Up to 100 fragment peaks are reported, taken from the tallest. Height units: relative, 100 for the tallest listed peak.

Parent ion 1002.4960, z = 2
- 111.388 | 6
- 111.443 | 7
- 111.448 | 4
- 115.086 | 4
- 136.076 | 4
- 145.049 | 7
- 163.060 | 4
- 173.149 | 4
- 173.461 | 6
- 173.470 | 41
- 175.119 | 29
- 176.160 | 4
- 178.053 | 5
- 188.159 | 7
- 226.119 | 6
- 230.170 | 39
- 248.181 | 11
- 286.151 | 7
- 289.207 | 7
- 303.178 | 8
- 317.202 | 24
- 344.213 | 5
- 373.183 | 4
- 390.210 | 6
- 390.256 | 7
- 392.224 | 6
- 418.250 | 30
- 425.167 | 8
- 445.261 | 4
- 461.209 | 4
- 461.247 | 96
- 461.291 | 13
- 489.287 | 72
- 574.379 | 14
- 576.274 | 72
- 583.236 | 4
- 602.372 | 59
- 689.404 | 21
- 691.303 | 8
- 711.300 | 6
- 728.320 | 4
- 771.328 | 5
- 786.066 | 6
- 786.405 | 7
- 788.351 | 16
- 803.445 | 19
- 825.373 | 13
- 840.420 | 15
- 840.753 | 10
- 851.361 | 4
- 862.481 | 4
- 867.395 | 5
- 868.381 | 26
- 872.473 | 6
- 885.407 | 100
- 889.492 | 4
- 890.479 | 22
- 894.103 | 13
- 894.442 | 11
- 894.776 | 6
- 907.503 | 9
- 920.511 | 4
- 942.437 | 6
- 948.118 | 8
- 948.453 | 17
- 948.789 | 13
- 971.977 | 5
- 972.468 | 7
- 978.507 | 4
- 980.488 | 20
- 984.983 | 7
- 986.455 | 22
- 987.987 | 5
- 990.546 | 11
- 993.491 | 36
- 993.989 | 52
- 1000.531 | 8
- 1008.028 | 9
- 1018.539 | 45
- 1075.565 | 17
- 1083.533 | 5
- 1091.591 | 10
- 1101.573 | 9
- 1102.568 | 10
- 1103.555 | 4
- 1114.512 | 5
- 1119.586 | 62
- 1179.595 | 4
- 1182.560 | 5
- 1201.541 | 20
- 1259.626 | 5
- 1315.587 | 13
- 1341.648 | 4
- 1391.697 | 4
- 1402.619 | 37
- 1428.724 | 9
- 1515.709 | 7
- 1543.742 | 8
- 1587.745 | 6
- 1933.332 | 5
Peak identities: y1 175.119, y2 303.178, y3 390.210, y4 461.247, y5 576.274, y6 691.303, y7 788.351, y8 885.407, y9 986.455, y10 1114.512, y11 1201.541, y12 1315.587, y13 1402.619, y14 1515.709, b1 317.202, b2 418.250, b3 489.287, b4 602.372, b5 689.404, b6 803.445, b7 890.479, b8 1018.539, b9 1119.586, b12 1428.724, b13 1543.742, y2-NH3 286.151, y3-NH3 373.183, y7-NH3 771.328, y8-H2O 867.395, y8-NH3 868.381, b7-H2O 872.473, b8-H2O 1000.531, b9-H2O 1101.573, b9-NH3 1102.568, a1 289.207, a2 390.256, a3 461.291, a4 574.379, a7 862.481, a8 990.546, a9 1091.591, parent-H2O²⁺ 993.491, parent-NH3²⁺ 993.989, int(PPDD) 425.167, int(PPDDAS) 583.236, intact tag 230.170
Putative peptide: (+229.16)-STAISNSQTPPDDASQR, 99%
Source protein: R3H domain-containing protein (CTHT_0052000, G0SDJ4) | Species: Chaetomium thermophilum | Neutral mass: 2002.977 Da | Residues the ladder does not order: none

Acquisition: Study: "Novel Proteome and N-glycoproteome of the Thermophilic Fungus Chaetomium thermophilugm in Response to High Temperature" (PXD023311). The sample derives from Thermochaetoides thermophila. Experimental condition: strain: CGMCC 3.17990; material: mycelium; medium: CCM medium; time: 3 days growth; temperature: 30, 50 and 55 °C mixed in one TMT set; fraction: 2. Peptides were produced with trypsin as the protease. Peptides were fragmented with HCD and the spectra were recorded on Q Exactive Plus.